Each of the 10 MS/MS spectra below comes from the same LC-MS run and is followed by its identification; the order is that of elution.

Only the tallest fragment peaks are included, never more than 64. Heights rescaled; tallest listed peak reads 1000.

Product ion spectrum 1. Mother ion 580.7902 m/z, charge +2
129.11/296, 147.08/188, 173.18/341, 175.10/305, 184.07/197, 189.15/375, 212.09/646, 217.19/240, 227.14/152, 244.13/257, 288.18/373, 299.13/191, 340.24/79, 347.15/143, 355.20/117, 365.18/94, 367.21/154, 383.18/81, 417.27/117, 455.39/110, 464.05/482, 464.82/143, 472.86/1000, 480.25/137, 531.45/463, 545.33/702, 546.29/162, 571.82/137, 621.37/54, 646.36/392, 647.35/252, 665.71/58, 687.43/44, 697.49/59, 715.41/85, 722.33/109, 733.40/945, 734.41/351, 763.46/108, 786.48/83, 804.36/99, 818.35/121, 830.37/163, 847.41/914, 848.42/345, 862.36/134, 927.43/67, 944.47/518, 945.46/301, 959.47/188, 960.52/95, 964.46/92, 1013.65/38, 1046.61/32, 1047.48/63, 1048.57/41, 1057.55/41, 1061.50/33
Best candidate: LCPNSTGAEIR, 0.90
Peak labels: 175.10 is y1, 189.15 is a2, 217.19 is b2, 288.18 is y2, 367.21 is y7++, 417.27 is y3, 472.86 is y9++, 545.33 is y5, 546.29 is y5 isotope, 571.82 is precursor-H2O++, 646.36 is y6, 715.41 is y7-H2O, 733.40 is y7, 734.41 is y7 isotope, 830.37 is y8-NH3, 847.41 is y8, 848.42 is y8 isotope, 927.43 is y9-NH3, 944.47 is y9, 945.46 is y9 isotope, 1047.48 is y10, 1048.57 is y10 isotope

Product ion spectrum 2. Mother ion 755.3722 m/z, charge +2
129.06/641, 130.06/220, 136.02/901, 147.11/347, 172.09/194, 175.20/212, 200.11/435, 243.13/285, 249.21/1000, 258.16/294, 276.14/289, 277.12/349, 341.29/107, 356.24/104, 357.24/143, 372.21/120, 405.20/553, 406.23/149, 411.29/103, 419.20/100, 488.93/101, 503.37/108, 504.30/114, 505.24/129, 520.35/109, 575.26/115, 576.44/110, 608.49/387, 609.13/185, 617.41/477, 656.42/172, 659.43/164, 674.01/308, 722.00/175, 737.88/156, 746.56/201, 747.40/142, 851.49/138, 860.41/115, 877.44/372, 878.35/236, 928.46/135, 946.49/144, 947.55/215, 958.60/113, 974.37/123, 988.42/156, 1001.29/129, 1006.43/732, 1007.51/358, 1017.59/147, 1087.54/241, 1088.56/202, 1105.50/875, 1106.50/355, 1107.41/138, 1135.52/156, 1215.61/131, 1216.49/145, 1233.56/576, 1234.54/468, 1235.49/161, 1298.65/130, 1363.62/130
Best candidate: YLQVECDRQVEK, 0.90
Peak labels: 129.06 is y1-H2O, 147.11 is y1, 249.21 is a2, 258.16 is y2-H2O, 276.14 is y2, 277.12 is b2, 357.24 is y3-H2O, 405.20 is b3, 406.23 is b3 isotope, 503.37 is y4, 504.30 is b4, 617.41 is y10++, 659.43 is y5, 674.01 is y11++, 746.56 is precursor-H2O++, 860.41 is y7-NH3, 877.44 is y7, 878.35 is y7 isotope, 988.42 is y8-H2O, 1006.43 is y8, 1087.54 is y9-H2O, 1088.56 is y9-H2O isotope, 1105.50 is y9, 1106.50 is y9 isotope, 1135.52 is b9, 1215.61 is y10-H2O, 1216.49 is b10-H2O or y10-NH3, 1233.56 is y10, 1363.62 is b11

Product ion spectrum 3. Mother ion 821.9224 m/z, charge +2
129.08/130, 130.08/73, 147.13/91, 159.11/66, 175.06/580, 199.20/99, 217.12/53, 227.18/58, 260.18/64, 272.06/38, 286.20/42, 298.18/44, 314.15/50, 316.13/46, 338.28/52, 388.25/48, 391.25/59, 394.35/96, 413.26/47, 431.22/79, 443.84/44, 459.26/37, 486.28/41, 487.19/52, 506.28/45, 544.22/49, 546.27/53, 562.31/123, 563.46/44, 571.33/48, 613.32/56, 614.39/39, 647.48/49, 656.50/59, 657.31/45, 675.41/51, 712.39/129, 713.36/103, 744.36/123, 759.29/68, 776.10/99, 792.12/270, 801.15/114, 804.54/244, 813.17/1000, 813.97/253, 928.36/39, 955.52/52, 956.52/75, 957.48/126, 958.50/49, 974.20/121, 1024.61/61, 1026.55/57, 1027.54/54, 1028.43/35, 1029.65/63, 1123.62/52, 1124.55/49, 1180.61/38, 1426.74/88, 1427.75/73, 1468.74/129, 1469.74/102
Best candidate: SSPGSVAASPSGGGGRRR, 0.99
Mods: none | Chemical formula: C64H111N27O24 | Calculated monoisotopic mass: 1641.8295 Da | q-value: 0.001 | Order taken from the database: S1-P3, G4-S9, P10-S11, G15-R18
Peak labels: 147.13 is a2, 175.06 is y1 or b2, 272.06 is b3, 314.15 is y2-NH3, 388.25 is a5, 544.22 is y4, 744.36 is b9, 813.17 is precursor-H2O++, 928.36 is b11, 957.48 is a12, 1024.61 is b13-H2O, 1468.74 is y16 or b17

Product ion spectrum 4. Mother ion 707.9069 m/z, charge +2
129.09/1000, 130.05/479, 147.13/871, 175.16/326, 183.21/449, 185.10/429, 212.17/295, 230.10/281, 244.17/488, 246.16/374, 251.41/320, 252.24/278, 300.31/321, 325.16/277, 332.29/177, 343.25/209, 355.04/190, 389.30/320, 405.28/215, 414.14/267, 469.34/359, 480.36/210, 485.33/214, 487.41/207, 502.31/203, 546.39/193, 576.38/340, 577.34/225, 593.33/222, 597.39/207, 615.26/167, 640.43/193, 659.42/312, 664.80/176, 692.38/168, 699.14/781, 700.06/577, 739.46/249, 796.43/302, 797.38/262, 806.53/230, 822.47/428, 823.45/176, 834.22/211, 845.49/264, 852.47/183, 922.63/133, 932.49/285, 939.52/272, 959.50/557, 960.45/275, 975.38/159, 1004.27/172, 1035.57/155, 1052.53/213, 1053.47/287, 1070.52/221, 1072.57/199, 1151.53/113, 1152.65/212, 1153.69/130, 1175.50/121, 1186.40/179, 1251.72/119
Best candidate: QTLLHYISNVVK, 0.99
Mods: none | Chemical formula: C65H107N17O18 | Calculated monoisotopic mass: 1413.7980 Da | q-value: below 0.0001 | Order taken from the database: Q1-T2, S8-N9
Peak labels: 129.09 is y1-H2O, 147.13 is y1, 212.17 is b2-H2O, 230.10 is b2, 246.16 is y2, 325.16 is b3-H2O, 343.25 is b3, 480.36 is y8++, 546.39 is y5, 576.38 is b5-NH3 or b10-H2O++, 593.33 is b5, 659.42 is y6, 699.14 is precursor-H2O++, 739.46 is b6-NH3, 822.47 is y7, 823.45 is y7 isotope, 852.47 is b7-NH3, 939.52 is b8-NH3, 959.50 is y8, 960.45 is y8 isotope, 1052.53 is b9-H2O, 1053.47 is b9-NH3, 1070.52 is b9, 1072.57 is y9, 1151.53 is b10-H2O, 1152.65 is b10-NH3, 1153.69 is b10-NH3 isotope, 1251.72 is b11-NH3

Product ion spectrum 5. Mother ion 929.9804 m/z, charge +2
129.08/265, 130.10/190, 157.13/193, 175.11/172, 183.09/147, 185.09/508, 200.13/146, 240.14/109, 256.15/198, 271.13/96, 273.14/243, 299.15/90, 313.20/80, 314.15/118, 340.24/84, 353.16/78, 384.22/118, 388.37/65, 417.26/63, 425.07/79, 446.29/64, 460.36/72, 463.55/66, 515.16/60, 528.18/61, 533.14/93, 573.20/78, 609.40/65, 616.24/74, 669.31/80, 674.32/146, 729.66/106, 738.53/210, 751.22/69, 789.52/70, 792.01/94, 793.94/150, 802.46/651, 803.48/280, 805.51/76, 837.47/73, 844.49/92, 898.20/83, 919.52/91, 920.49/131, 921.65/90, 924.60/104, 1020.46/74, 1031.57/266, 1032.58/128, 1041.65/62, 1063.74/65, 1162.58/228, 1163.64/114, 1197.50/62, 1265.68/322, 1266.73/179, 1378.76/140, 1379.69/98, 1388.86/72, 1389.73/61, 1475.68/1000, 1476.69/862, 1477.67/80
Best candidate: LAAQPLCMTQPTASGTLR, 0.90
Peak labels: 157.13 is a2 or y1-H2O, 175.11 is y1, 185.09 is b2, 256.15 is b3, 271.13 is y2-NH3, 384.22 is b4, 446.29 is y4, 515.16 is y5-H2O, 669.31 is a7, 738.53 is y14++, 802.46 is y8, 803.48 is y8 isotope, 1031.57 is y10, 1032.58 is y10 isotope, 1162.58 is y11, 1163.64 is y11 isotope, 1265.68 is y12, 1266.73 is y12 isotope, 1378.76 is y13, 1379.69 is y13 isotope, 1475.68 is y14, 1476.69 is y14 isotope

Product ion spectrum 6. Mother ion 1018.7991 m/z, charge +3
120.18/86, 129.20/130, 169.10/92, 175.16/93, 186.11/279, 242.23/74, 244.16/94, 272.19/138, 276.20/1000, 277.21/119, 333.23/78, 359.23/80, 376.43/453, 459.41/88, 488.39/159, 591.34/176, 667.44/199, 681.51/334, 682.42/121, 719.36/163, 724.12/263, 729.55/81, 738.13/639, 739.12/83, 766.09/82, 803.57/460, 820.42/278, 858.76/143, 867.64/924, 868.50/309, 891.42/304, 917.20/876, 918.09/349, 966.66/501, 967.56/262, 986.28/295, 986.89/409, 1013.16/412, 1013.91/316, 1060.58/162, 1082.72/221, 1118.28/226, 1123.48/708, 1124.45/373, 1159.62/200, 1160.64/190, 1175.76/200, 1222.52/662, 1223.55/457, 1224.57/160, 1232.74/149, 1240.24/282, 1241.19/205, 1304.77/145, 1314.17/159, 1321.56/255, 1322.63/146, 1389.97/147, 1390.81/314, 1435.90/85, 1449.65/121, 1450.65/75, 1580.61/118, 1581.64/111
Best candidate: ANFDKESERHFIMQVVCEATQCPDTR, 0.90
Peak labels: 120.18 is imm(F), 169.10 is b2-NH3, 175.16 is y1, 186.11 is b2, 276.20 is y2, 333.23 is b3, 488.39 is y4, 591.34 is y5, 681.51 is b11++, 719.36 is y6, 738.13 is b12++, 803.57 is b13++, 820.42 is y7, 867.64 is b14++, 891.42 is y8, 917.20 is b15++, 966.66 is b16++, 1013.16 is precursor-H2O+++, 1060.58 is b9-NH3, 1082.72 is b18++, 1118.28 is b19++, 1123.48 is y10, 1124.45 is y10 isotope, 1159.62 is b20-H2O++, 1175.76 is y20++, 1222.52 is y11, 1223.55 is y11 isotope, 1232.74 is b21++, 1240.24 is y21++, 1321.56 is y12, 1322.63 is y12 isotope, 1389.97 is b24++, 1449.65 is y13, 1450.65 is y13 isotope, 1580.61 is y14, 1581.64 is y14 isotope

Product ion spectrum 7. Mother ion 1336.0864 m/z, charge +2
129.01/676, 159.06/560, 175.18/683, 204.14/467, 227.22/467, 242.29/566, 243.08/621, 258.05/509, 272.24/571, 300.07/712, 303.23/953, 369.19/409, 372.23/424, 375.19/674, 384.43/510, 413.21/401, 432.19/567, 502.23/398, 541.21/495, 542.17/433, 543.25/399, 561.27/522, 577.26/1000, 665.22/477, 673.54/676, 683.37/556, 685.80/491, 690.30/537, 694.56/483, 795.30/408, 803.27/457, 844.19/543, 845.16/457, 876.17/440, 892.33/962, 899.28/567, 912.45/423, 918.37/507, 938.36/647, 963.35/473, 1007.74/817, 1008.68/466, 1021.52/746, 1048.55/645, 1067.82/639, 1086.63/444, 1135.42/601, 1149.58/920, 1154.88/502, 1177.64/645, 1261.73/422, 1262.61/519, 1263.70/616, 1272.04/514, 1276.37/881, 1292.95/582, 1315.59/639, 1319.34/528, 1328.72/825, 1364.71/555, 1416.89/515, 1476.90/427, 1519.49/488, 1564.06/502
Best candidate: MNESDIWFEEKLQEVECEEQR, 0.90
Peak labels: 159.06 is imm(W), 175.18 is y1, 303.23 is y2, 375.19 is b3, 432.19 is y3, 561.27 is y4, 577.26 is b5, 690.30 is b6, 892.33 is y7, 1021.52 is y8, 1149.58 is y9, 1262.61 is y10

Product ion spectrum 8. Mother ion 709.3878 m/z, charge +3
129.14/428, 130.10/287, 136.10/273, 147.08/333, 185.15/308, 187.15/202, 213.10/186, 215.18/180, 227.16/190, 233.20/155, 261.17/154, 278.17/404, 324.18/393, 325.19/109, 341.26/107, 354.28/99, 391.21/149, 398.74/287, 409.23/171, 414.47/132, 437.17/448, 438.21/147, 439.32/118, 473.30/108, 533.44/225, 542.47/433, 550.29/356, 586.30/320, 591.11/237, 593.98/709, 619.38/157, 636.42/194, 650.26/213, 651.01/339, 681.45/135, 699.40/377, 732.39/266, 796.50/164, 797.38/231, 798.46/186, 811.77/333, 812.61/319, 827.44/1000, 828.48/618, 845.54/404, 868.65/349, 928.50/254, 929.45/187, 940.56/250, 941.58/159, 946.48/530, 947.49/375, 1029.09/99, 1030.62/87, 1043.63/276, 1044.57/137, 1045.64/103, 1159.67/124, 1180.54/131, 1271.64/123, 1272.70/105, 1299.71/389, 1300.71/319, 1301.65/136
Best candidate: GRLYELLTHCIPPEIIMK, 0.90
Peak labels: 129.14 is y1-H2O, 136.10 is imm(Y), 147.08 is y1, 261.17 is y2-NH3, 278.17 is y2, 391.21 is y3, 414.47 is y7++ or b7-H2O++, 473.30 is b4-NH3, 533.44 is b9-H2O++, 542.47 is b9++, 591.11 is y10++, 593.98 is b10++, 619.38 is b5, 650.26 is b11++, 732.39 is b6, 811.77 is b14++, 827.44 is y7, 828.48 is y7 isotope, 845.54 is b7, 868.65 is b15++, 928.50 is b8-H2O, 929.45 is b8-H2O isotope, 940.56 is y8, 941.58 is y8 isotope, 946.48 is b8, 947.49 is b8 isotope, 1043.63 is y9, 1044.57 is y9 isotope, 1180.54 is y10, 1299.71 is b11, 1300.71 is b11 isotope

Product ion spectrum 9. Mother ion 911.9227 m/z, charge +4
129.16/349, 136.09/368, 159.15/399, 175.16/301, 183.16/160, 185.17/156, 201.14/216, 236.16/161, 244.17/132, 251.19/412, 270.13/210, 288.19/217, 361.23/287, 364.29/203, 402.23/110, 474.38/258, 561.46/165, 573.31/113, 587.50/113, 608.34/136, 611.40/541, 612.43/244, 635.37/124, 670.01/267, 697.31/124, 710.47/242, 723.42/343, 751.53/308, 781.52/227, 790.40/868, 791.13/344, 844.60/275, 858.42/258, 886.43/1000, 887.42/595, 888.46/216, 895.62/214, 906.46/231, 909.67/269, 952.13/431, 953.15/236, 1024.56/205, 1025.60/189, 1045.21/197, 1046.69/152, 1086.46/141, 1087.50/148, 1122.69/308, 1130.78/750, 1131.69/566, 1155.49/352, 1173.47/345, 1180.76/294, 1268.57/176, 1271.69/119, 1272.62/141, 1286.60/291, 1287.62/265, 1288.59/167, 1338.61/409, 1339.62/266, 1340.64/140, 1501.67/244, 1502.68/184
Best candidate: LHLDEDYPCSLVGNWNTWYGEQDQAVHLWR, 0.90
Peak labels: 136.09 is imm(Y), 159.15 is imm(W), 175.16 is y1, 251.19 is b2, 361.23 is y2, 364.29 is b3, 474.38 is y3, 587.50 is b10++, 608.34 is b5, 611.40 is y4, 612.43 is y4 isotope, 670.01 is y11++, 697.31 is y16+++, 710.47 is y5, 723.42 is b6, 751.53 is y12++, 781.52 is y6, 844.60 is y13++, 858.42 is a7, 886.43 is b7, 887.42 is b7 isotope, 909.67 is y7, 952.13 is y15++, 1024.56 is y8, 1045.21 is y16++, 1086.46 is b9, 1130.78 is y18++, 1155.49 is b10-H2O, 1173.47 is b10, 1268.57 is b11-H2O, 1286.60 is b11, 1287.62 is b11 isotope, 1338.61 is y11, 1339.62 is y11 isotope, 1501.67 is y12, 1502.68 is y12 isotope

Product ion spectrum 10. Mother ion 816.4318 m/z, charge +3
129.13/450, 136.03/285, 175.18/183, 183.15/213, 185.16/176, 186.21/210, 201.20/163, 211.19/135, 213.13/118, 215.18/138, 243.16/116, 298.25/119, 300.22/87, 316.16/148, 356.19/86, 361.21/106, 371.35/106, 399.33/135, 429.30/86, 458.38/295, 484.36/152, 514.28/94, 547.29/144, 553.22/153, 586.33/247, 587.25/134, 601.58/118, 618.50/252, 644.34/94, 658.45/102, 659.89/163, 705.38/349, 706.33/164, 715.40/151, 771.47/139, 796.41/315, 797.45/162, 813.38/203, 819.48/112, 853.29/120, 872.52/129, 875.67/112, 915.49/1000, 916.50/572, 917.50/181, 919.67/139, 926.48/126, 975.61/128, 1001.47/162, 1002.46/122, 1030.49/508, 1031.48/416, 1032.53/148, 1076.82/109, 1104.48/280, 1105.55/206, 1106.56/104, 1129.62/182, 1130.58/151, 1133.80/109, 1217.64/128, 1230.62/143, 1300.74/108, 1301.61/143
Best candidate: KELLSSLTECLTVDPLSASVWR, 0.90
Peak labels: 175.18 is y1, 186.21 is b3++, 361.21 is y2, 371.35 is b3, 458.38 is y8++, 484.36 is b4, 547.29 is y4, 618.50 is y5, 658.45 is b6, 659.89 is b12++, 705.38 is y6, 706.33 is y6 isotope, 771.47 is b7, 872.52 is b8, 915.49 is y8, 916.50 is y8 isotope, 1001.47 is b9, 1002.46 is b9 isotope, 1030.49 is y9, 1031.48 is y9 isotope, 1104.48 is b10, 1105.55 is b10 isotope, 1129.62 is y10, 1130.58 is y10 isotope, 1217.64 is b11, 1230.62 is y11

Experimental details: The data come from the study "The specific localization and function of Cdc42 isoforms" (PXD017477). Material from Homo sapiens was analysed. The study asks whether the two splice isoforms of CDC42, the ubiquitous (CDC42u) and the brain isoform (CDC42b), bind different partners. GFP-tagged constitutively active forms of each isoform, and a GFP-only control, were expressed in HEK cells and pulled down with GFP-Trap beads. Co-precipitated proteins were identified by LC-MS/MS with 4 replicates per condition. Conditions of this sample: strain: HEK; material: cell lysate; extract: GFP-Trap immunoprecipitation, on-bead trypsin/LysC digest; time: 2 days after transfection. Digestion of the proteins employed trypsin. Instrument used: Orbitrap Fusion. Fragmentation used: HCD. MS2 resolution: low (0.5 m/z tolerance).